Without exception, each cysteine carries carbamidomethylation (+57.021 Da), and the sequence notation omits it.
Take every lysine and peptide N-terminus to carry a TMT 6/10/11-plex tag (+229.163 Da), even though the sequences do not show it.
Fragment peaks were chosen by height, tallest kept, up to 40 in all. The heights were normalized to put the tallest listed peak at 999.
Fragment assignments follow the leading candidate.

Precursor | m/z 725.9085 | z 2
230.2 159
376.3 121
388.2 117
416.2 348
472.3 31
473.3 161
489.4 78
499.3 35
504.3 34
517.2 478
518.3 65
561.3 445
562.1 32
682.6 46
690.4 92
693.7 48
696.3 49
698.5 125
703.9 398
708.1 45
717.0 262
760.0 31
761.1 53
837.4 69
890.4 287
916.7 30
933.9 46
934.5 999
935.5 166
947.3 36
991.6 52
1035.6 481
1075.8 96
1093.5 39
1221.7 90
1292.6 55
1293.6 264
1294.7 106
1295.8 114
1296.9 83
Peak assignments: {"y1": 376.3, "a1": 388.2, "b1": 416.2, "a2": 489.4, "b2-H2O": 499.3, "y2": 504.3, "b2": 517.2, "y3": 561.3, "y3 isotope": 562.1, "y4": 690.4, "prec-H2O²⁺": 717.0, "y5": 837.4, "b5": 890.4, "y6": 934.5, "y6 isotope": 935.5, "b6": 947.3, "y7": 1035.6}
Best candidate: WTPFEGQK (firm)
Mods: only the fixed ones
Molecular formula: C63[13C]8H105N13[15N]2O17
Precursor error: +0.2 ppm
Matched intensity: 65%
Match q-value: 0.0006
Observed mass: 1449.802 Da
Order not fixed by the main ion series: none

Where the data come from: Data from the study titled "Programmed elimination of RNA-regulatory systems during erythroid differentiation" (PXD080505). The study's record names Homo sapiens and Mus musculus. Sample details: material: sorted blood reticulocytes; method: TMT multiplexed, SPS-MS3 with FAIMS; fraction: BPRP fraction 01. Protease: trypsin. Ion dissociation was performed by CID. Fragment tolerance: 0.5 m/z.